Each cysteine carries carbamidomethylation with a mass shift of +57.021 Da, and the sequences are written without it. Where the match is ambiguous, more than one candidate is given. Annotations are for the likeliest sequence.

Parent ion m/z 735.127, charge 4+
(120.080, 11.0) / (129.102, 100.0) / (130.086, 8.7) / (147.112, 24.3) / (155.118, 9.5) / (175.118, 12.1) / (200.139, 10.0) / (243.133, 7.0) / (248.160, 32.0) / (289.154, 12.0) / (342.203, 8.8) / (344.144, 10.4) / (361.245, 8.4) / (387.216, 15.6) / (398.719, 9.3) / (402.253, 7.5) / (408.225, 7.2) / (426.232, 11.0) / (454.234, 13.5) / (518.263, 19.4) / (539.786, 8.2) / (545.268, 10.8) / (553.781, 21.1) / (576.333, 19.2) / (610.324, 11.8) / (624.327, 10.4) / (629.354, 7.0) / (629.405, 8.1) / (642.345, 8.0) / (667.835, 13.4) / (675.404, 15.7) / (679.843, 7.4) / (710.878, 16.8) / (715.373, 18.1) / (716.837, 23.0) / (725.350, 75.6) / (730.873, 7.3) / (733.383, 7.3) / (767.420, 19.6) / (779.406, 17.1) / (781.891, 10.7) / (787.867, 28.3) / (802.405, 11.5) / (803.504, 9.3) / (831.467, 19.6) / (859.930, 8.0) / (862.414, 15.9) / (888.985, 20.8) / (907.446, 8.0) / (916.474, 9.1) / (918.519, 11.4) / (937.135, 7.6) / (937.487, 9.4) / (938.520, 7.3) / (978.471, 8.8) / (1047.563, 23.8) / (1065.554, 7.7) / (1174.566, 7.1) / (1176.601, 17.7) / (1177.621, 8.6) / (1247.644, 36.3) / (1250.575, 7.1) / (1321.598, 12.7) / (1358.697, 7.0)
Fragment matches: y1-H2O = 129.102, y1-NH3 = 130.086, y1 = 147.112, b2 = 200.139, internal LQ(deam) = 243.133, y2 = 248.160, internal LDD = 344.144, y3 = 361.245, y7^2 = 402.253, b8^2 = 454.234, b9^2 = 518.263, b10-NH3^2 = 545.268, b10^2 = 553.781, y5 = 576.333, b11^2 = 610.324, y11^2 = 624.327, b6 = 642.345, b12^2 = 667.835, y6 = 675.404, y12-NH3^2 = 679.843, b13-NH3^2 = 716.837, b13^2 = 725.350, prec-NH3^4 = 730.873, b7 = 779.406, b14^2 = 781.891, y14^2 = 802.405, y7 = 803.504, y15^2 = 859.930, b8 = 907.446, y16^2 = 916.474, y8 = 918.519, y25^3 = 937.135, y9 = 1047.563, y10 = 1176.601, y11 = 1247.644, y12-NH3 = 1358.697
Best hit: KALQ(deam)EAHQQALDDLQAEEDKVNTLTK
Confidence in the match: 0.98
Close rivals: none
Modifications: deamidation on Q4; Chemical formula: C124H205N35O47; Calculated mass: 2936.4727 Da; Bonds covered: 21 of 25; Protein match: Myosin-7 (MYH7, P12883); Residues: 997-1022; Protein's organism: Homo sapiens; Neutral mass: 2936.479 Da; Order not fixed by the main ion series: L3-A6, N22-T23

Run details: Sample source (organism): Homo sapiens. Conditions of this sample: clinical group: histologically normal; time: fetal; material: heart; extract: basic reversed-phase peptide fractionation; method: basic reversed-phase fractionation, LTQ Orbitrap Elite; fraction: 13. Digestion: trypsin. Fragmentation mode: HCD.